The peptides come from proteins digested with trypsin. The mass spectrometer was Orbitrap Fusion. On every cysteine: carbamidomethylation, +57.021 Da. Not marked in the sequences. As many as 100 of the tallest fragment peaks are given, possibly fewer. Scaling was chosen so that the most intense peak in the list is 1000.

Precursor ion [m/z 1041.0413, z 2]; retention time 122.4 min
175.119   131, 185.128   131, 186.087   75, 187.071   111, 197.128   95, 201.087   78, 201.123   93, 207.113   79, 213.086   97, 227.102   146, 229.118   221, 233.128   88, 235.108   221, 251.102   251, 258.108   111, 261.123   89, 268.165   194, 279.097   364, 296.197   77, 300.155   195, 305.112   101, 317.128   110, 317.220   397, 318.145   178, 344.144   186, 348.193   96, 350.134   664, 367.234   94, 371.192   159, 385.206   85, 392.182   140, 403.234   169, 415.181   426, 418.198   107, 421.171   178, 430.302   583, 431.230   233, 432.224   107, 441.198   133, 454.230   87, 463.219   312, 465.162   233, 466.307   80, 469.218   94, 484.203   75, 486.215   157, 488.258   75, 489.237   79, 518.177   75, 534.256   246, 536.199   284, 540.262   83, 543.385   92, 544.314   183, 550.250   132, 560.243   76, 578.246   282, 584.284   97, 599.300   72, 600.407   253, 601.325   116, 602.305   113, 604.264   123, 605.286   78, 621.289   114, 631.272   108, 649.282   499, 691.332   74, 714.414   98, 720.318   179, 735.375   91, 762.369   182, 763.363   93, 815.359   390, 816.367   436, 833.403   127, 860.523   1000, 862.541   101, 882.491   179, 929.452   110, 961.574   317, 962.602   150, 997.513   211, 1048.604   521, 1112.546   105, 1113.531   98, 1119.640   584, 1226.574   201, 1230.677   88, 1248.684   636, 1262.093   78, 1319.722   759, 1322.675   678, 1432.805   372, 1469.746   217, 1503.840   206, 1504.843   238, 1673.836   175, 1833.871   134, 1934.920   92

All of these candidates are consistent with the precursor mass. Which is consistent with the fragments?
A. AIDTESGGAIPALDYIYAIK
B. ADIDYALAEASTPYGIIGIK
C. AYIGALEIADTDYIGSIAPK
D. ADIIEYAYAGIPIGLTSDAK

ADIDYALAEASTPYGIIGIK, option B.

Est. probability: 0.99
What each peak is:
b2	187.071
b3	300.155
y3	317.220
internal PYG	318.145
internal DID	344.144
internal YAL	348.193
internal DYA	350.134
internal ALAE	385.206
internal IDY	392.182
b4	415.181
y4	430.302
internal PYGI	431.230
internal IDYA	463.219
y5	543.385
internal PYGII	544.314
a5	550.250
b5	578.246
y6	600.407
a6	621.289
b6-H2O	631.272
b6	649.282
b7	762.369
b8	833.403
y8	860.523
y9	961.574
y10	1048.604
y11	1119.640
y12-H2O	1230.677
y12	1248.684
y13	1319.722
y14	1432.805
y15	1503.840
y15 iso1	1504.843